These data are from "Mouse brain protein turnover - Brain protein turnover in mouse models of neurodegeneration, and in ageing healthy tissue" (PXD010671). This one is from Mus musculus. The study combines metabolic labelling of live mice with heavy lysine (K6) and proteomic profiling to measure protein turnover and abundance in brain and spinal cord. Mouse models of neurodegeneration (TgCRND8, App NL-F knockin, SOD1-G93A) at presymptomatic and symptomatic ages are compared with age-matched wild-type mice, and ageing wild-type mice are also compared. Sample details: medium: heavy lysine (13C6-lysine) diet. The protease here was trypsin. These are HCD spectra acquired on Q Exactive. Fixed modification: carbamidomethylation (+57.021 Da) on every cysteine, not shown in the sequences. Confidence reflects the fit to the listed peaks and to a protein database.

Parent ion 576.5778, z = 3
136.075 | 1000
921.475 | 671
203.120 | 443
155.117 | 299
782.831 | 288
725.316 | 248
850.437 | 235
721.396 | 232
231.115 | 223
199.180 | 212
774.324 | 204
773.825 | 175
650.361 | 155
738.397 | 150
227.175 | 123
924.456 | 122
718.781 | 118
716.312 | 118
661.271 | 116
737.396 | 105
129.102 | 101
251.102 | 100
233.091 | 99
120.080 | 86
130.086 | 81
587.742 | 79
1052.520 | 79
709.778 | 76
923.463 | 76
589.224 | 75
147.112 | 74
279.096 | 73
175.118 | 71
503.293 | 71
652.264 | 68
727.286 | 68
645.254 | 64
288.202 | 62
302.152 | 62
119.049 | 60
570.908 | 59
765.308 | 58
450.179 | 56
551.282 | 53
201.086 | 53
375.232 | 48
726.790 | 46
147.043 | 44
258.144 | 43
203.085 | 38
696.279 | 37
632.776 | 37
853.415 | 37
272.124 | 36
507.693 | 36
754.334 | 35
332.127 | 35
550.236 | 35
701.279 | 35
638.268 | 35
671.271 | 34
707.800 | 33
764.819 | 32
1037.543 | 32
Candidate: YDGQVAVFGSDFQEK with a calcium ion in place of two protons (+37.947 Da); the site is not settled (40%)
Precursor neutral mass: 1726.712 Da
Peak labels: 120.08 is immonium F | 129.10 is y1-H2O | 130.09 is y1-NH3 | 136.08 is immonium Y | 147.11 is y1 | 251.10 is a2 | 258.14 is y2-H2O | 279.10 is b2 | 551.28 is y4 | 632.78 is y11++ | 725.32 is y13++ | 773.83 is y14-H2O++ | 774.32 is y14-H2O++ iso1 | 782.83 is y14++